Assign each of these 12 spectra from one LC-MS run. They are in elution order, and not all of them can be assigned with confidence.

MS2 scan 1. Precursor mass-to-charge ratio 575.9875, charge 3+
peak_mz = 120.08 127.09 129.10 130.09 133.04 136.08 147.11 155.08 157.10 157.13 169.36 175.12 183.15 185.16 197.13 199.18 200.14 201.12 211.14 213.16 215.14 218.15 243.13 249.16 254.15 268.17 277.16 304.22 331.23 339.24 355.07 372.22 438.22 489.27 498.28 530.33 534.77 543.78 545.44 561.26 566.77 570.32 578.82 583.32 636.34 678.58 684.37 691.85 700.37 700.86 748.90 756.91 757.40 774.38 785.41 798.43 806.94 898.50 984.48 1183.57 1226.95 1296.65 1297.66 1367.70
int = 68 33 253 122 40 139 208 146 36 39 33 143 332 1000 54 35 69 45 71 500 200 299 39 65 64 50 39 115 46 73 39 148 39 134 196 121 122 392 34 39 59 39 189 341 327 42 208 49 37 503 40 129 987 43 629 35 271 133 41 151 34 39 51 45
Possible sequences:
#1 IVIEN[+0.9840]QQVRN[+0.9840]GAAIAK	probable, 95%
Error: -0.8 ppm
Cleavages seen: 9 of 15
Protein: Uncharacterized protein sll0103 (sll0103, Q55874)
Location: 90-105
Ions assigned: 129.10 y1-H2O; 130.09 y1-NH3; 147.11 y1; 185.16 a2; 200.14 y2-H2O; 201.12 y2-NH3; 213.16 b2; 215.14 internal-IE-CO; 218.15 y2; 243.13 internal-IE; 331.23 y3; 530.33 y6; 570.32 b5; 578.82 y11++; 636.34 y12++; 691.85 y13-H2O++; 700.86 y13++; 757.40 y14++; 806.94 y15++

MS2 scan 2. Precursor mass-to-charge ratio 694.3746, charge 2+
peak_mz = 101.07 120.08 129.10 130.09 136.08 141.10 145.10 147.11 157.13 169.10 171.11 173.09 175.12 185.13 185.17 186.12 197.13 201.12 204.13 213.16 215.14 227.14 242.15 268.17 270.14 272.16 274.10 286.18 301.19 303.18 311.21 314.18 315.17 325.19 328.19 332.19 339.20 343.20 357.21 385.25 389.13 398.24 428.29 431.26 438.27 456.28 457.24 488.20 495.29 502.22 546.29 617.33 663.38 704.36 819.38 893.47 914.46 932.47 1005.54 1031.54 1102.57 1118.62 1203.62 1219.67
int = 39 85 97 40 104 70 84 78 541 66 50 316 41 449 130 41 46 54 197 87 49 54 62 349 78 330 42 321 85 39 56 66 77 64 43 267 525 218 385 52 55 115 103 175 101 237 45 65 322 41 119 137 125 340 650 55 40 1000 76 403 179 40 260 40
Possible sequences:
#1 APTLNDLPAPPPGK	probable, 90%
Error: -11.6 ppm
Cleavages seen: 9 of 13
Protein: Slr1065 protein (slr1065, P72901)
Location: 7-20
Ions assigned: 129.10 y1-H2O; 130.09 y1-NH3; 141.10 a2; 147.11 y1; 169.10 b2; 186.12 y2-H2O; 204.13 y2; 242.15 a3; 270.14 b3; 301.19 y3; 332.19 y7++; 398.24 y4; 495.29 y5; 663.38 y7; 893.47 b9; 1005.54 y10; 1118.62 y11; 1219.67 y12

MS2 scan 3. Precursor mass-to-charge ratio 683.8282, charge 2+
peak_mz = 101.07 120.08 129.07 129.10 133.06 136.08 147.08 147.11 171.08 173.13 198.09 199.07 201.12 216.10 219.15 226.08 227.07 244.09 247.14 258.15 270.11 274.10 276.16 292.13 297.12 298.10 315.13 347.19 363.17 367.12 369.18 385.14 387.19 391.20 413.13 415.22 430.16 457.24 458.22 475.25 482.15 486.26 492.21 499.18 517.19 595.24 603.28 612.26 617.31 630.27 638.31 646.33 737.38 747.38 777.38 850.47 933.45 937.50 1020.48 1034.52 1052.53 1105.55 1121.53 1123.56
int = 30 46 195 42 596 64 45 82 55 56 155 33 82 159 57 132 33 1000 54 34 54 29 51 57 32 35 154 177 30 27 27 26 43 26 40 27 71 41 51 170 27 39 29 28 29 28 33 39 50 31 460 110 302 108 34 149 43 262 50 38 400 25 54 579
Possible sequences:
#1 N[+0.9840]QADSLVYQAEK	probable, 85%
#2 NQ[+0.9840]ADSLVYQAEK	unlikely, 10%
Error: +0.5 ppm
Cleavages seen: 10 of 11
Protein: Chaperone protein DnaK2 (dnaK2, P22358)
Location: 532-543
Ions assigned (best match): 101.07 imm(Q); 129.10 y1-H2O; 136.08 imm(Y); 147.11 y1; 173.13 internal-SL-CO; 201.12 internal-SL; 216.10 a2; 226.08 b2-H2O; 227.07 b2-NH3; 244.09 b2; 258.15 y2-H2O; 274.10 internal-ADS; 276.16 y2; 292.13 internal-YQ; 297.12 b3-H2O; 298.10 b3-NH3; 315.13 b3; 347.19 y3; 363.17 internal-YQA; 387.19 internal-ADSL; 391.20 internal-VYQ; 413.13 b4-NH3; 415.22 internal-DSLV; 430.16 b4; 457.24 y4-H2O; 458.22 y4-NH3; 475.25 y4; 492.21 internal-YQAE; 499.18 b5-H2O; 517.19 b5; 612.26 b6-H2O; 617.31 y11-H2O++; 630.27 b6; 638.31 y5; 737.38 y6; 850.47 y7; 937.50 y8; 1034.52 y9-H2O; 1052.53 y9; 1105.55 y10-H2O; 1123.56 y10

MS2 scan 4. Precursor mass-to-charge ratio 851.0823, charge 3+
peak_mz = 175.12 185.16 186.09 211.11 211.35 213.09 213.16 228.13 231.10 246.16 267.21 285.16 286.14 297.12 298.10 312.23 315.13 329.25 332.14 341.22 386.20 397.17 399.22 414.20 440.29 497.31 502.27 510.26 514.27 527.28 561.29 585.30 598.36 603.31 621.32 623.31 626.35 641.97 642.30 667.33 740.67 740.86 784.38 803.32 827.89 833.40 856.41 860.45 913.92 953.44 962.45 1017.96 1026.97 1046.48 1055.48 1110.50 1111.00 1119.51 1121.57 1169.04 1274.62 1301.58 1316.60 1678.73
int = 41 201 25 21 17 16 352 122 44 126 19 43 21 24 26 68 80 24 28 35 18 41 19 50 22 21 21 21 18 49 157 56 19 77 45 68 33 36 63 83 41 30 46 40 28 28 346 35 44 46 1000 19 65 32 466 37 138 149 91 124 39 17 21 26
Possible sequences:
#1 VLVQGEPDGSSFPN[+0.9840]GGIRDTFEAR with an M+2 precursor	probable, 90%
Cleavages seen: 15 of 23
Protein: Glutamate--ammonia ligase (glnN, P77970)
Location: 123-146
Ions assigned: 175.12 y1; 185.16 a2; 186.09 internal-QG; 213.09 internal-PD; 213.16 b2; 228.13 internal-VQ; 246.16 y2; 285.16 internal-VQG; 297.12 internal-QGE-H2O; 312.23 b3; 315.13 internal-QGE; 341.22 internal-LVQ; 414.20 internal-VQGE; 440.29 b4; 497.31 b5; 561.29 y10++; 598.36 a6; 623.31 y5; 626.35 b6; 667.33 y12++; 740.86 y13++; 784.38 y14++; 827.89 y15++; 856.41 y16++; 913.92 y17++; 953.44 y18-H2O++; 962.45 y18++; 1017.96 y19-H2O++; 1026.97 y19++; 1046.48 y20-H2O++; 1055.48 y20++; 1110.50 y21-H2O++; 1111.00 y21-NH3++; 1119.51 y21++; 1121.57 y10; 1169.04 y22++

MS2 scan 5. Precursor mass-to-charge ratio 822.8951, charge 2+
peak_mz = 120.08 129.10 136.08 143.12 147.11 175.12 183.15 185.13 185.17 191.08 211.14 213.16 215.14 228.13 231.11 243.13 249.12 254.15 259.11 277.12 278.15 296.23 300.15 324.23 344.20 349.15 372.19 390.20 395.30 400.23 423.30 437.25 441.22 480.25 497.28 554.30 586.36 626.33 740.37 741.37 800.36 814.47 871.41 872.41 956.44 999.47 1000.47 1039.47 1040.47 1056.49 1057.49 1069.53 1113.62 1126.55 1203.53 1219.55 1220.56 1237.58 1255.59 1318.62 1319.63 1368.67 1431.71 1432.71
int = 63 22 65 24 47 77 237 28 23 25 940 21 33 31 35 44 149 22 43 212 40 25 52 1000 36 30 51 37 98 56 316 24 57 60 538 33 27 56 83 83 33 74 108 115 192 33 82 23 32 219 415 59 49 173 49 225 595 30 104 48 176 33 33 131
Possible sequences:
#1 EFIEGLGTS[+27.9949]ELYMK	possible, 50%
#2 EFIEGLGT[+27.9949]SELYMK	unlikely, 30%
Protein: Phycobiliprotein ApcE (apcE, Q55544)
Location: 776-789
Ions assigned (best match): 120.08 imm(F); 129.10 y1-H2O; 136.08 imm(Y); 147.11 y1; 249.12 a2; 259.11 b2-H2O; 277.12 b2; 278.15 y2; 372.19 b3-H2O; 390.20 b3; 441.22 y3; 554.30 y4; 956.44 y8; 1069.53 y9; 1126.55 y10; 1237.58 y11-H2O; 1255.59 y11; 1368.67 y12

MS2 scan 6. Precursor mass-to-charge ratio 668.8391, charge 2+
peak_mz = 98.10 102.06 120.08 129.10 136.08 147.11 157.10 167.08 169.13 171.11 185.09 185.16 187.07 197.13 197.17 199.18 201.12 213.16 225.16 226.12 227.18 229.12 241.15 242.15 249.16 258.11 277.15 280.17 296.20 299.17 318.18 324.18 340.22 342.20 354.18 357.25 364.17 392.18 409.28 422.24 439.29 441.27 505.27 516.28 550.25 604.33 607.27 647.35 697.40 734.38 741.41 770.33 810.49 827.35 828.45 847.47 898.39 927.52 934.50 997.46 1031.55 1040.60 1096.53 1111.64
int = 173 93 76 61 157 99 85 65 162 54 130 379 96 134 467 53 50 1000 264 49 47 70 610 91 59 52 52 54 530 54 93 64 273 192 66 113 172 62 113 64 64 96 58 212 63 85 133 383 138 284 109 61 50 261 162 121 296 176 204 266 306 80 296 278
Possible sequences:
#1 [+26.0157]-TIVVAGYGWC[+57.0215]GK	likely, 70%
Ions assigned: 129.10 y1-H2O; 136.08 imm(Y); 147.11 y1; 213.16 a2; 241.15 b2; 340.22 b3; 364.17 y3; 439.29 b4; 550.25 y4; 607.27 y5; 770.33 y6; 827.35 y7; 898.39 y8; 997.46 y9; 1096.53 y10

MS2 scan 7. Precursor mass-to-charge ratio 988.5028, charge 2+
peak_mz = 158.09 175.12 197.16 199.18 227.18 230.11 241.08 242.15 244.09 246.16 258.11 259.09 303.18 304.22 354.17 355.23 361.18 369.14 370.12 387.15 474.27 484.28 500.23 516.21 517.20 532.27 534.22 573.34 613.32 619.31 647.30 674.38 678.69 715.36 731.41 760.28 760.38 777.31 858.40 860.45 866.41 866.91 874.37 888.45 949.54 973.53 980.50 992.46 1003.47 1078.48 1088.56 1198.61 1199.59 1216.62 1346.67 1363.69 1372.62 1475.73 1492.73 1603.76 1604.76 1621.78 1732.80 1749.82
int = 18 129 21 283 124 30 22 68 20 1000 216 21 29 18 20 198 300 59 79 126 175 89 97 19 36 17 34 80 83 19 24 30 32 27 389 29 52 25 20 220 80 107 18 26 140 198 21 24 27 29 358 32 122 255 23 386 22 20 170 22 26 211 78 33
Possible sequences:
#1 IIQEEFQDLEGTVLN[+0.9840]AR	confident, 99%
Error: +0.6 ppm
Cleavages seen: 15 of 16
Protein: Transcription termination/antitermination protein NusA (nusA, P72688)
Location: 142-158
Ions assigned: 158.09 y1-NH3; 175.12 y1; 199.18 a2; 227.18 b2; 230.11 internal-QE-CO; 241.08 internal-EE-H2O; 242.15 internal-IQ; 244.09 internal-QD; 246.16 y2; 258.11 internal-QE; 259.09 internal-EE; 355.23 b3; 361.18 y3; 369.14 internal-QEE-H2O; 387.15 internal-QEE; 474.27 y4; 484.28 b4; 500.23 internal-IQEE; 534.22 internal-QEEF; 573.34 y5; 613.32 b5; 674.38 y6; 731.41 y7; 760.38 b6; 860.45 y8; 866.41 y15-H2O++; 866.91 y15-NH3++; 888.45 b7; 973.53 y9; 1003.47 b8; 1088.56 y10; 1198.61 y11-H2O; 1199.59 y11-NH3; 1216.62 y11; 1346.67 y12-NH3; 1363.69 y12; 1492.73 y13; 1603.76 y14-H2O; 1604.76 y14-NH3; 1621.78 y14; 1732.80 y15-NH3; 1749.82 y15

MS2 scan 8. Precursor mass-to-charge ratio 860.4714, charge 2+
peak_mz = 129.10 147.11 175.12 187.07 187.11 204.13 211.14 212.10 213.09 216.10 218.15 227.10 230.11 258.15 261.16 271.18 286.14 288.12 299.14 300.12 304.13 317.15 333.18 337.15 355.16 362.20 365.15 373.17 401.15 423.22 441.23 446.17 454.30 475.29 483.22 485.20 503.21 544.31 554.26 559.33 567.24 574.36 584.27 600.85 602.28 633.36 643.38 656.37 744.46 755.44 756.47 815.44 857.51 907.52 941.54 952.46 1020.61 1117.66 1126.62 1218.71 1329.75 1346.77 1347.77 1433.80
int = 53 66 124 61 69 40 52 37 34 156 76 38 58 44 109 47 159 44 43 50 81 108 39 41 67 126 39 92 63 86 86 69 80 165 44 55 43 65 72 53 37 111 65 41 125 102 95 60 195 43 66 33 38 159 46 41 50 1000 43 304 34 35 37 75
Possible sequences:
#1 ADVSQTPLYGLVLTGGK with an M+1 precursor	confident, 99%
Cleavages seen: 14 of 16
Protein: Molybdenum cofactor biosynthesis bifunctional protein (moaC/mobA, Q55370)
Location: 155-171
Ions assigned: 129.10 y1-H2O; 147.11 y1; 187.07 b2; 187.11 y2-NH3; 204.13 y2; 211.14 internal-PL; 212.10 internal-QT-H2O; 216.10 internal-SQ; 230.11 internal-QT; 258.15 a3; 261.16 y3; 286.14 b3; 299.14 internal-SQT-H2O; 317.15 internal-SQT; 355.16 b4-H2O; 362.20 y4; 373.17 b4; 475.29 y5; 483.22 b5-H2O; 544.31 internal-PLYGL; 559.33 y11++; 574.36 y6; 584.27 b6-H2O; 600.85 y12-H2O++; 602.28 b6; 643.38 internal-PLYGLV; 744.46 y8; 815.44 y16-H2O++; 907.52 y9; 1020.61 y10; 1117.66 y11; 1218.71 y12; 1329.75 y13-NH3; 1346.77 y13; 1347.77 y13 M+1; 1433.80 y14

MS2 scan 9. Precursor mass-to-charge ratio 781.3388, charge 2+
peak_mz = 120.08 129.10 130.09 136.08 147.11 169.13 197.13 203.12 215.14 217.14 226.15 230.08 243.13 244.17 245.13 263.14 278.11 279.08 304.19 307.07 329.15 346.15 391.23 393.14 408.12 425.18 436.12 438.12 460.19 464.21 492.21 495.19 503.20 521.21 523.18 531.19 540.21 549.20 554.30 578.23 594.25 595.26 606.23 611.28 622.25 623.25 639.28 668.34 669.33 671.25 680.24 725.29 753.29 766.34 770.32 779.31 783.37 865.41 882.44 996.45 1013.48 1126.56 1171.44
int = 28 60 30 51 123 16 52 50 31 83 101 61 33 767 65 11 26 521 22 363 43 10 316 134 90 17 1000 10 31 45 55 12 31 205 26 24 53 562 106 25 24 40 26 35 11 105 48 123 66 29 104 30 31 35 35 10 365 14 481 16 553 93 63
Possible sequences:
#1 C[+39.9949]YEIMVDNYFPK	likely, 75%
Ions assigned: 120.08 imm(F); 129.10 y1-H2O; 130.09 y1-NH3; 136.08 imm(Y); 147.11 y1; 215.14 internal-EI-CO; 217.14 internal-IM-CO; 226.15 y2-H2O; 230.08 internal-DN; 243.13 internal-EI; 244.17 y2; 245.13 internal-IM; 278.11 internal-NY; 279.08 a2; 307.07 b2; 329.15 internal-VDN; 346.15 internal-MVD; 391.23 y3; 393.14 internal-DNY; 408.12 a3; 425.18 internal-NYF; 436.12 b3; 460.19 internal-MVDN; 492.21 internal-VDNY; 521.21 a4; 531.19 b4-H2O; 540.21 internal-DNYF; 549.20 b4; 554.30 y4; 668.34 y5; 680.24 b5; 766.34 y6-NH3; 779.31 b6; 783.37 y6; 865.41 y7-NH3; 882.44 y7; 996.45 y8-NH3; 1013.48 y8; 1126.56 y9; 1171.44 b9

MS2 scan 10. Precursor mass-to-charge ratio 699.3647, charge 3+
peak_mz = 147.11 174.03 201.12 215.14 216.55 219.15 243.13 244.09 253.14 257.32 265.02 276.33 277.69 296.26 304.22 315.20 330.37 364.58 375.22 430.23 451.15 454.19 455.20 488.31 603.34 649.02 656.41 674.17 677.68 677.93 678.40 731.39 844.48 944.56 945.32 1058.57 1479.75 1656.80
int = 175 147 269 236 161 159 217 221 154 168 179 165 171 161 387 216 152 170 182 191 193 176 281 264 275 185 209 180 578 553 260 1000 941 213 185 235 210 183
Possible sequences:
#1 LESLFLN[+0.9840]GYDVLQDLVEK	probable, 90%
Error: -0.1 ppm
Cleavages seen: 8 of 17
Protein: Sensory transduction histidine kinase (slr0073, Q55788)
Location: 98-115
Ions assigned: 147.11 y1; 215.14 a2; 243.13 b2; 375.22 y3; 451.15 internal-N[+0.9840]GYD; 488.31 y4; 603.34 y5; 731.39 y6; 844.48 y7; 1058.57 y9

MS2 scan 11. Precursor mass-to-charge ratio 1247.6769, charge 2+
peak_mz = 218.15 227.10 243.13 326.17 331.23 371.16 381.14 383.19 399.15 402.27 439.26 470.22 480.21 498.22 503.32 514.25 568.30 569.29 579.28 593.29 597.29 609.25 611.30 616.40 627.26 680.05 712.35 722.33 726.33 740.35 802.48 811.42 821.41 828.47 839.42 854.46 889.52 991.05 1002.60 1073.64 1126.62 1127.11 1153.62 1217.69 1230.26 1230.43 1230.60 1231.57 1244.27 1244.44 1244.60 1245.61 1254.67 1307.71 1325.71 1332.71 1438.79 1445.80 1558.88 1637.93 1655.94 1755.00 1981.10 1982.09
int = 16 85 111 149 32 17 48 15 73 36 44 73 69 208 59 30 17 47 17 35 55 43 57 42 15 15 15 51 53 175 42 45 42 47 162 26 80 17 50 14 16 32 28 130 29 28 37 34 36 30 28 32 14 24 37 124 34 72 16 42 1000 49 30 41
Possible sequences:
#1 IEVN[+0.9840]GPEVPLLDGSALSWLTAIAK	probable, 95%
Error: +1.0 ppm
Cleavages seen: 18 of 23
Protein: UDP-3-O-acyl-N-acetylglucosamine deacetylase (lpxC, P72988)
Location: 91-114
Ions assigned: 218.15 y2; 227.10 internal-PE; 243.13 b2; 326.17 internal-PEV; 331.23 y3; 383.19 internal-GPEV; 399.15 internal-N[+0.9840]GPE; 402.27 y4; 439.26 internal-EVPL; 503.32 y5; 514.25 b5; 593.29 b6-H2O; 611.30 b6; 616.40 y6; 712.35 a7; 722.33 b7-H2O; 740.35 b7; 802.48 y7; 811.42 a8; 821.41 b8-H2O; 828.47 y16++; 839.42 b8; 889.52 y8; 991.05 y19++; 1002.60 y9; 1073.64 y10; 1126.62 y22++; 1127.11 y22++ M+1; 1217.69 y12; 1332.71 y13; 1445.80 y14; 1558.88 y15; 1637.93 y16-H2O; 1655.94 y16; 1755.00 y17; 1981.10 y19; 1982.09 y19 M+1

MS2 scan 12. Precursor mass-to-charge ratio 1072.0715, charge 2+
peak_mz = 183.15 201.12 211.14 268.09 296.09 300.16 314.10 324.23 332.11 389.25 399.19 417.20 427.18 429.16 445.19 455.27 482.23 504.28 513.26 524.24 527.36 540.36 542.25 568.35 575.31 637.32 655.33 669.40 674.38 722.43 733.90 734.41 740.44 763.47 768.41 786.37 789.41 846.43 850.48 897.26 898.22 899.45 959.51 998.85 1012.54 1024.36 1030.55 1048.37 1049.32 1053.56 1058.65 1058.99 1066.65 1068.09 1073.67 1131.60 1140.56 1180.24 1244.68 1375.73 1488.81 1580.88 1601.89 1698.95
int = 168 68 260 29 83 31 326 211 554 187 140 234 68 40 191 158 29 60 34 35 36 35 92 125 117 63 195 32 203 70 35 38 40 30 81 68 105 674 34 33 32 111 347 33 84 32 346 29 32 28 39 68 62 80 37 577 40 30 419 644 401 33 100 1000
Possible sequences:
#1 ESDIPIIMLTALGDVADRIT	confident, 99%
Error: +2.0 ppm
Cleavages seen: 15 of 19
Protein: Probable transcriptional regulator ycf27 (slr0947, P74314)
Location: 65-84
Ions assigned: 183.15 internal-IP-CO; 211.14 internal-IP; 314.10 b3-H2O; 324.23 internal-IPI; 332.11 b3; 389.25 y3; 417.20 a4; 427.18 b4-H2O; 445.19 b4; 455.27 internal-PIIM; 504.28 y4; 524.24 b5-H2O; 542.25 b5; 568.35 internal-PIIML; 575.31 y5; 637.32 b6-H2O; 655.33 b6; 669.40 internal-PIIMLT; 674.38 y6; 768.41 b7; 789.41 y7; 846.43 y8; 899.45 b8; 959.51 y9; 1012.54 b9; 1030.55 y10; 1131.60 y11; 1244.68 y12; 1375.73 y13; 1488.81 y14; 1601.89 y15; 1698.95 y16

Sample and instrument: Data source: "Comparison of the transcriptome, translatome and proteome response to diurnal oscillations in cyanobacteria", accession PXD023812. Sample source (organism): Synechocystis sp. PCC 6803 substr. GT-I. The sample: strain: PCC 6803 substrain GT-I; material: cells; medium: BG-11; setting: turbidostat photobioreactor, artificial day-night light regime, 7% CO2. The proteins were cleaved with trypsin. Which instrument and fragmentation? Q Exactive HF and HCD.